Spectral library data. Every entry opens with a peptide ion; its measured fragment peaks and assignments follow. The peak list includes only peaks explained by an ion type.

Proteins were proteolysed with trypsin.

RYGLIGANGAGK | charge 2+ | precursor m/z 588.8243
130.089[63] "y(1)-17", 147.117[43] "y(1)", 204.128[31] "y(2)", 275.159[45] "y(3)", 303.141[37] "b(2)-17", 332.185[31] "y(4)", 356.194[25] "internal IGAN", 360.159[27] "b(3)-17",
446.217[19] "y(5)", 451.757[25] "b(9)^2", 462.278[50] "a(4)", 490.272[100] "b(4)", 574.281[14] "y(7)", 575.359[63] "a(5)", 579.812[20] "precursor-18^2", 603.358[19] "b(5)",
660.358[50] "b(6)", 703.410[100] "a(7)", 714.388[20] "b(7)-17", 731.434[45] "b(7)", 800.425[25] "y(9)", 828.451[37] "b(8)-17", 874.480[65] "a(9)", 902.467[56] "b(9)",
945.509[69] "a(10)", 973.515[25] "b(10)", 1030.542[33] "b(11)"
Match probability: 99%